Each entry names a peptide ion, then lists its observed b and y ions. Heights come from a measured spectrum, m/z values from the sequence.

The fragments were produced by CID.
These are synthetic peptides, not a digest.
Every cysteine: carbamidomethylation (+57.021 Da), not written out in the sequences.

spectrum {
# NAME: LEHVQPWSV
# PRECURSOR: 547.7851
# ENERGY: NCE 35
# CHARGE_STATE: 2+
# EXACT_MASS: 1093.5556
MZ, norm. int., Annotation
205.118, 17, y2
380.193, 2, b3
391.198, 2, y3
445.730, 12, b7²⁺
479.261, 7, b4
488.250, 78, y4
489.246, 100, b8²⁺
607.320, 87, b5
616.309, 4, y5
704.373, 2, b6
890.452, 40, b7
977.484, 11, b8
}

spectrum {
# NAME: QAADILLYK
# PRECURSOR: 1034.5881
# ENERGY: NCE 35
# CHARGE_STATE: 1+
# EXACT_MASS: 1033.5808
MZ, norm. int., Annotation
310.176, 6, y2
386.167, 6, b4
423.260, 27, y3
499.251, 8, b5
536.344, 45, y4
612.335, 27, b6
649.428, 100, y5
725.419, 36, b7
764.455, 17, y6
835.492, 17, y7
888.483, 48, b8
906.529, 8, y8
}

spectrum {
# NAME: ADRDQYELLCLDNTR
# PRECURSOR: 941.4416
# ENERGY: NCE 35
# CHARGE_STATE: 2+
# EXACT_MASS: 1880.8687
MZ, norm. int., Annotation
343.172, 2, b3
390.210, 28, y3
458.199, 13, b4
505.237, 3, y4
586.258, 2, b5
618.321, 4, y5
749.321, 3, b6
778.351, 12, y6
848.410, 100, y13²⁺
878.364, 14, b7
891.435, 10, y7
905.923, 1, y14²⁺
991.448, 5, b8
1004.519, 18, y8
1104.532, 11, b9
1133.562, 7, y9
1264.563, 3, b10
1296.625, 6, y10
1377.647, 3, b11
1424.684, 10, y11
1492.674, 35, b12
1539.711, 4, y12
1606.717, 2, b13
1707.764, 2, b14
}

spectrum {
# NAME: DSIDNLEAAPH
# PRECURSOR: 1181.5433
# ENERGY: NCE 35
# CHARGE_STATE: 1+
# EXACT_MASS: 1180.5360
MZ, norm. int., Annotation
395.204, 16, y4
431.177, 2, b4
524.246, 14, y5
545.220, 2, b5
637.330, 23, y6
658.304, 12, b6
751.373, 46, y7
787.347, 6, b7
858.384, 24, b8
866.400, 18, y8
929.421, 100, b9
979.484, 4, y9
1026.474, 6, b10
1066.516, 66, y10
}

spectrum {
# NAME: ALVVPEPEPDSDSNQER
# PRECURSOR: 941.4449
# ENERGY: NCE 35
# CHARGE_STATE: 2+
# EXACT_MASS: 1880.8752
MZ, norm. int., Annotation
284.197, 4, b3
383.265, 7, b4
609.361, 3, b6
633.295, 3, y5
637.268, 15, y11²⁺
750.316, 100, y13²⁺
799.850, 27, y14²⁺
835.354, 6, y7
849.384, 3, y15²⁺
1047.434, 10, y9
1249.595, 1, b12
1273.529, 20, y11
1402.572, 1, y12
1499.625, 50, y13
1598.693, 2, y14
}

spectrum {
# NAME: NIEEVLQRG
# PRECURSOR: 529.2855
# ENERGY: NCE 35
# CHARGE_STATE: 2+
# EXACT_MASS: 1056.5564
MZ, norm. int., Annotation
228.134, 19, b2
232.140, 9, y2
357.177, 7, b3
360.199, 17, y3
415.722, 4, y7²⁺
472.264, 7, y8²⁺
473.283, 23, y4
486.219, 10, b4
491.769, 100, b8²⁺
572.352, 9, y5
585.288, 13, b5
698.372, 12, b6
701.394, 16, y6
826.430, 7, b7
830.437, 55, y7
}

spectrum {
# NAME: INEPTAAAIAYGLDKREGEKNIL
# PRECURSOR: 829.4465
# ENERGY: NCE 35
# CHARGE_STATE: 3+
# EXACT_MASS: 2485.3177
MZ, norm. int., Annotation
357.177, 4, b3
543.817, 3, y9²⁺
686.383, 1, y12²⁺
764.904, 2, b15²⁺
768.389, 2, b8
802.430, 1, y7
803.433, 2, y14²⁺
859.975, 3, y15²⁺
895.494, 7, y16²⁺
931.013, 9, y17²⁺
935.987, 1, b18²⁺
966.531, 4, y18²⁺
1000.508, 2, b19²⁺
1017.055, 7, y19²⁺
1065.581, 100, y20²⁺
1086.627, 2, y9
1121.577, 4, b21²⁺
1130.103, 37, y21²⁺
1178.119, 1, b22²⁺
1187.124, 9, y22²⁺
}

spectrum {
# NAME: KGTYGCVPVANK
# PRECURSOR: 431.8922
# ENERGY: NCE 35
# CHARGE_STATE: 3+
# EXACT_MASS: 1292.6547
MZ, norm. int., Annotation
261.156, 2, y2
264.661, 53, y5²⁺
314.195, 3, y6²⁺
332.193, 4, y3
334.147, 8, b6²⁺
383.681, 37, b7²⁺
422.721, 7, y8²⁺
481.742, 4, b9²⁺
528.314, 100, y5
574.282, 2, b11²⁺
583.287, 3, y11²⁺
627.382, 2, y6
667.287, 21, b6
766.355, 23, b7
}

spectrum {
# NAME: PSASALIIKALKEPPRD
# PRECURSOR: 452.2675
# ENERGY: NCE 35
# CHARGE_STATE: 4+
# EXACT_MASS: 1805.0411
MZ, norm. int., Annotation
134.045, 2, y1
185.092, 7, b2
194.103, 2, y3²⁺
242.629, 32, y4²⁺
256.129, 2, b3
290.146, 12, y2
307.151, 6, y5²⁺
309.175, 1, y8³⁺
343.161, 5, b4
351.873, 3, y9³⁺
371.198, 4, y6²⁺
387.199, 31, y3
389.568, 9, y10³⁺
398.592, 7, b12³⁺
414.198, 13, b5
427.263, 14, y11³⁺
427.740, 8, y7²⁺
441.276, 73, b9²⁺
463.259, 10, y8²⁺
464.957, 3, y12³⁺
473.957, 6, b14³⁺
476.795, 5, b10²⁺
484.251, 80, y4
488.636, 4, y13³⁺
506.308, 2, b15³⁺
517.647, 17, y14³⁺
527.282, 77, b6
533.337, 7, b11²⁺
541.326, 35, y15³⁺
558.342, 5, b16³⁺
570.337, 100, y16³⁺
583.848, 60, y10²⁺
597.384, 16, b12²⁺
613.294, 20, y5
640.366, 51, b7
661.906, 25, b13²⁺
696.932, 5, y12²⁺
732.451, 6, y13²⁺
741.389, 2, y6
753.451, 4, b8
775.967, 13, y14²⁺
881.545, 2, b9
925.510, 1, y8
952.583, 2, b10
1065.667, 6, b11
}

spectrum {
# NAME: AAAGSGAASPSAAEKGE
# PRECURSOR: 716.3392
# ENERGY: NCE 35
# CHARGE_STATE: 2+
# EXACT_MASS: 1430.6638
MZ, norm. int., Annotation
271.140, 2, b4
333.177, 23, y3
358.172, 4, b5
394.693, 2, y8²⁺
415.194, 7, b6
438.209, 2, y9²⁺
462.219, 22, y4
486.231, 17, b7
509.246, 1, y11²⁺
533.257, 19, y5
537.757, 6, y12²⁺
557.268, 25, b8
581.273, 3, y13²⁺
604.294, 23, y6
609.784, 25, y14²⁺
614.302, 10, b15²⁺
642.813, 23, b16²⁺
644.300, 29, b9
645.302, 54, y15²⁺
680.821, 5, y16²⁺
691.326, 9, y7
788.378, 100, y8
828.385, 14, b11
875.411, 82, y9
899.422, 12, b12
946.448, 52, y10
970.459, 24, b13
1017.485, 12, y11
1074.506, 30, y12
1099.501, 40, b14
1161.538, 8, y13
1218.560, 5, y14
1227.596, 5, b15
1289.597, 1, y15
}

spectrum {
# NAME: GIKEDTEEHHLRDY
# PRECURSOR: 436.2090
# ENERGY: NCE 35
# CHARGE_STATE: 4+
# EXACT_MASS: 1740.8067
MZ, norm. int., Annotation
171.113, 3, b2
182.081, 2, y1
322.666, 3, b6²⁺
323.823, 1, y7³⁺
352.180, 3, y5²⁺
387.187, 2, b7²⁺
400.520, 19, y9³⁺
420.709, 9, y6²⁺
451.709, 1, b8²⁺
453.209, 1, y3
482.576, 1, b12³⁺
485.230, 18, y7²⁺
520.238, 9, b9²⁺
524.574, 100, y12³⁺
543.277, 7, b5
549.752, 18, y8²⁺
562.269, 4, y13³⁺
566.293, 2, y4
600.276, 6, y9²⁺
644.325, 2, b6
703.352, 1, y5
722.310, 2, y11²⁺
723.360, 1, b12²⁺
}

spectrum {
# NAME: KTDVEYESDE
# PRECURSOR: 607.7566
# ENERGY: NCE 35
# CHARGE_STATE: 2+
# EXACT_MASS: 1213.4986
MZ, norm. int., Annotation
230.150, 1, b2
263.087, 20, y2
345.177, 3, b3
350.119, 29, y3
433.201, 3, b7²⁺
444.245, 41, b4
476.717, 4, b8²⁺
479.162, 32, y4
534.230, 21, b9²⁺
573.288, 65, b5
642.225, 54, y5
736.351, 73, b6
771.268, 42, y6
865.394, 100, b7
870.336, 4, y7
952.426, 50, b8
985.363, 3, y8
1067.453, 70, b9
}